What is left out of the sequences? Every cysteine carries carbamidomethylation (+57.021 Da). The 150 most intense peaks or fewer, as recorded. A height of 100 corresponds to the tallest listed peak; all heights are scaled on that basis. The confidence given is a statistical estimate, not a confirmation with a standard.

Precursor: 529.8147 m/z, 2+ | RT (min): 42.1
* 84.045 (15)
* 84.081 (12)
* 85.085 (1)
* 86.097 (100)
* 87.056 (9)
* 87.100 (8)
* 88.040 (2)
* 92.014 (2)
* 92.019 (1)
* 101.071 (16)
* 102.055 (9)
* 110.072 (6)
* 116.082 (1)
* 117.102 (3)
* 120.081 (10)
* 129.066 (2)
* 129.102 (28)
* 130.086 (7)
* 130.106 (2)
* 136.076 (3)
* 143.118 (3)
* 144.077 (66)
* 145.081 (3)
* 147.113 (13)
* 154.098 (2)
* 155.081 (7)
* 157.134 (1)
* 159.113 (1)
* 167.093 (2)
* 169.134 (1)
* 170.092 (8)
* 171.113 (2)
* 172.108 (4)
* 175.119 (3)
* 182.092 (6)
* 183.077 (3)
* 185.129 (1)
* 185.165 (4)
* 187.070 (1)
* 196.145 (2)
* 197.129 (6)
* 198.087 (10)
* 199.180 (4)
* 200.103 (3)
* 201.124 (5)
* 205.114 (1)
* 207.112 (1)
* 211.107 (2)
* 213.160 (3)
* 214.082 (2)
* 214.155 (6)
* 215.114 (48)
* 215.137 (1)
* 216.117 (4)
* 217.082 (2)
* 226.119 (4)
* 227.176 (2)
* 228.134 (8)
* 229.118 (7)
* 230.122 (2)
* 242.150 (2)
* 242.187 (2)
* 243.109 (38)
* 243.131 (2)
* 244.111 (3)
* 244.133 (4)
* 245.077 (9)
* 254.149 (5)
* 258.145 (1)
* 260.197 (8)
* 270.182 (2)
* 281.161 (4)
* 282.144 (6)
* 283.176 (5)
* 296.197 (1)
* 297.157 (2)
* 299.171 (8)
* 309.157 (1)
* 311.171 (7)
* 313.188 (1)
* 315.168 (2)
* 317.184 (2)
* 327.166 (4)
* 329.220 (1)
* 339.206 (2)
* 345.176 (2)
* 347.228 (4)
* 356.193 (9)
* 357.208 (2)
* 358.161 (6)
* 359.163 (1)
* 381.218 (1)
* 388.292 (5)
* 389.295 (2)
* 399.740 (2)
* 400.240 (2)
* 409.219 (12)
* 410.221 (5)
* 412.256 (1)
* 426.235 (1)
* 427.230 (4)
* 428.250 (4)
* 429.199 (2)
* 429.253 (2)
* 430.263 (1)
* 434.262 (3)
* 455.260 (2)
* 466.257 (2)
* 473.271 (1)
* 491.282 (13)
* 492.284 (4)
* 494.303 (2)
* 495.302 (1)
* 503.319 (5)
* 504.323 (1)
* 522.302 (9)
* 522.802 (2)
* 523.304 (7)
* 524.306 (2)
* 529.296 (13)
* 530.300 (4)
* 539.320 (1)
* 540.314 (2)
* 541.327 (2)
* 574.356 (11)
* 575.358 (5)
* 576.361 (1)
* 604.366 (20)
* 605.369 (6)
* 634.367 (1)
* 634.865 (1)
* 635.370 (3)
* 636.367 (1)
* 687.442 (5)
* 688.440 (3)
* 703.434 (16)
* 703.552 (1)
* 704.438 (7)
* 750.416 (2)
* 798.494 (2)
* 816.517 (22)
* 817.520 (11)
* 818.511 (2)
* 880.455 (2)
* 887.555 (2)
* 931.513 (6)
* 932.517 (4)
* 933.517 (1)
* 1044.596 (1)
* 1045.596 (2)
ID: QNLVIMGRK (confidence 90%)
Modified residues: none
Chemical formula: C45H83N15O12S
Calculated mass: 1057.6066 Da
Precursor mass error: +7.8 ppm
Backbone bonds with an ion: 5 of 8
Ion assignments: imm(Q-NH3) (84.045), imm(K-NH3) (84.081), imm(K-NH3)+i (85.085), imm(L/I) (86.097), imm(N) (87.056), imm(L/I)+i (87.100), a1 (101.071), y1-H2O (129.102), y1-NH3 (130.086), y1-H2O+i (130.106), y1 (147.113), a2 (215.114), a2+i (216.117), b2 (243.109), b2+i (244.111), b3 (356.193), b4 (455.260), y4-H2O (473.271), y4 (491.282), y4+i (492.284), y5 (604.366), y5+i (605.369), y6 (703.434), y6+i (704.438), y7 (816.517), y7+i (817.520)
Further peaks fit a co-eluting peptide: QAVQILDELADKLK (3+, m/z 528.64): b2 (200.103), y2 (260.197), b3 (299.171), y3 (388.292), b4 (427.230), y4 (503.319), b5 (540.314), y5 (574.356), y6 (687.442), y8 (931.513), y9 (1044.596)

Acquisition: The sample material stems from Sus scrofa domesticus. Sample details: material: decellularized heart extracellular matrix hydrogel. Digestion protease: trypsin. The peptide ions were fragmented by HCD; the mass spectrometer was Q Exactive HF.